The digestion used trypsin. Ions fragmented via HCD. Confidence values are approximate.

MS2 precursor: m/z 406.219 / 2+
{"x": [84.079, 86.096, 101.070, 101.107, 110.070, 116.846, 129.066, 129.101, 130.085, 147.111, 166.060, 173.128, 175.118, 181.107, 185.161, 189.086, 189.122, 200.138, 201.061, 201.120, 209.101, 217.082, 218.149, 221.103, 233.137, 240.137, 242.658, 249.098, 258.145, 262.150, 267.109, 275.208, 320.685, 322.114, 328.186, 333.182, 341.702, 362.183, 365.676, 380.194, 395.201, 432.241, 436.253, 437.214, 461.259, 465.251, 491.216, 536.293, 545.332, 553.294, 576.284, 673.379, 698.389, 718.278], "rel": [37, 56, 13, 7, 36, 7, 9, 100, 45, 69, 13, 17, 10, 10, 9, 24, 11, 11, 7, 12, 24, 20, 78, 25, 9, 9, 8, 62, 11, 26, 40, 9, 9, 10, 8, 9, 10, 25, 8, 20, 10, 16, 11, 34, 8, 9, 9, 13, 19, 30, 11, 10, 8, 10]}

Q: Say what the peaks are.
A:
147.111,y1
218.149,y2
333.182,y3
432.241,y4
545.332,y5
341.702,y6^2
267.109,b2
380.194,b3
240.137,b4^2
129.101,y1-H2O
130.085,y1-NH3
201.120,y2-NH3
249.098,b2-H2O
362.183,b3-H2O
461.259,b4-H2O
576.284,b5-H2O
328.186,IVD internal
86.096,imm L/I
101.107,imm K
110.070,imm H

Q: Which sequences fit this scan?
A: EHIVDAK, confident, 99%

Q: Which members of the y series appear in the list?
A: y1, y2, y3, y4, y5 and y6.

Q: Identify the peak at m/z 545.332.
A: That peak, m/z 545.332, is y5: the last 5 residues (IVDAK), charge 1+.